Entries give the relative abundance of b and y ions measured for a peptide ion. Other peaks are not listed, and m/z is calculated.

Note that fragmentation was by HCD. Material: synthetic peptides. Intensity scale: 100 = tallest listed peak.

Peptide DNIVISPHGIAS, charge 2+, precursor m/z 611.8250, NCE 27
106.050 1 y1
177.087 2 y2
230.077 100 b2
343.161 63 b3
391.214 1 y8^2
442.230 24 b4
484.251 15 y5
555.314 3 b5
581.304 25 y6
668.336 31 y7
781.420 47 y8
880.489 45 y9
993.573 6 y10
1046.563 1 b10

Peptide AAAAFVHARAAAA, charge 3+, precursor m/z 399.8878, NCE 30
143.081 58 b2
161.092 9 y2
214.119 18 b3
285.156 2 b4
334.185 60 y7^2
383.720 25 y8^2
448.248 30 b9^2
457.254 27 y9^2
459.267 13 y5
483.767 18 b10^2
492.772 32 y10^2
519.286 5 b11^2
528.291 37 y11^2
530.305 49 y6
554.804 1 b12^2
563.809 15 y12^2
667.363 100 y7
766.432 38 y8
895.490 3 b9
913.500 16 y9
984.537 4 y10

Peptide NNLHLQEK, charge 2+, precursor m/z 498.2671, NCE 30
147.113 32 y1
229.093 73 b2
276.155 14 y2
327.682 12 y5^2
342.177 19 b3
384.224 14 y6^2
404.214 22 y3
441.246 28 y7^2
479.236 22 b4
517.298 53 y4
592.320 12 b5
654.357 100 y5
720.379 15 b6
767.441 48 y6
849.421 14 b7
881.484 6 y7